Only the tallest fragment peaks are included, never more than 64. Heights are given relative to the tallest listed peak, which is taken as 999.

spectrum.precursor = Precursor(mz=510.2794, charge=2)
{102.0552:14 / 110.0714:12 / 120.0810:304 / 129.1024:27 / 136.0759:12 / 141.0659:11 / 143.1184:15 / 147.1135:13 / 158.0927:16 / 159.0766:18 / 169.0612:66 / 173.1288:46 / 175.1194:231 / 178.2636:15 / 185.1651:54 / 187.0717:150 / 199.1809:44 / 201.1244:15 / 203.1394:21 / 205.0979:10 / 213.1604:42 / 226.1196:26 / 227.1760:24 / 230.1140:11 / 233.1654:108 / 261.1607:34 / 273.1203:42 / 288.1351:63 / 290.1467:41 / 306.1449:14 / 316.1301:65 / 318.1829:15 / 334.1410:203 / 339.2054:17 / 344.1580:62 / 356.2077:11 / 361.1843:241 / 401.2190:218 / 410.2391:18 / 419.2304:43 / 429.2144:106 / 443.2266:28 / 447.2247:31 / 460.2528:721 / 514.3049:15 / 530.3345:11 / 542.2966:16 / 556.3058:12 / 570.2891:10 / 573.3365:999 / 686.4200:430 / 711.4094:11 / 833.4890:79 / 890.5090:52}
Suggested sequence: EGFIIVADR - 99%
Elemental formula: C46H74N12O14 | Calculated monoisotopic mass: 1018.5447 Da | Precursor mass error: -0.5 ppm | Share of listed intensity explained: 88% | Bonds covered: 8 of 8 | Taxon: Mus musculus | Neutral mass: 1018.544 Da
Fragment ions: {"175.12": "y1", "290.15": "y2", "361.18": "y3", "460.25": "y4", "573.34": "y5", "686.42": "y6", "833.49": "y7", "890.51": "y8", "187.07": "b2", "334.14": "b3", "447.22": "b4", "158.09": "y1-NH3", "273.12": "y2-NH3", "344.16": "y3-NH3", "443.23": "y4-NH3", "556.31": "y5-NH3", "169.06": "b2-H2O", "316.13": "b3-H2O", "429.21": "b4-H2O", "542.30": "b5-H2O", "102.06": "a1", "159.08": "a2", "306.14": "a3", "419.23": "a4", "185.17": "internal IV-CO", "199.18": "internal II-CO", "205.10": "internal GF", "213.16": "internal IV", "227.18": "internal II", "233.17": "internal FI-CO", "261.16": "internal FI", "318.18": "internal GFI", "120.08": "Imm-F"}

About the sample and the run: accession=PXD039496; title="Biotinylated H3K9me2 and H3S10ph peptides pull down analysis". The sample was taken from Mus musculus. Sample conditions: strain: EGFP-SSC cell line; material: spermatogonial stem cell lysate; treatment: H3S10ph peptide bait; time: 48 h differentiation co-culture; extract: biotin-streptavidin peptide pull-down, on-bead digest. The digestion used trypsin. The instrument was Orbitrap Fusion Lumos. The peak lists were processed by MaxQuant, which moves fragments of known charge to their 1+ m/z.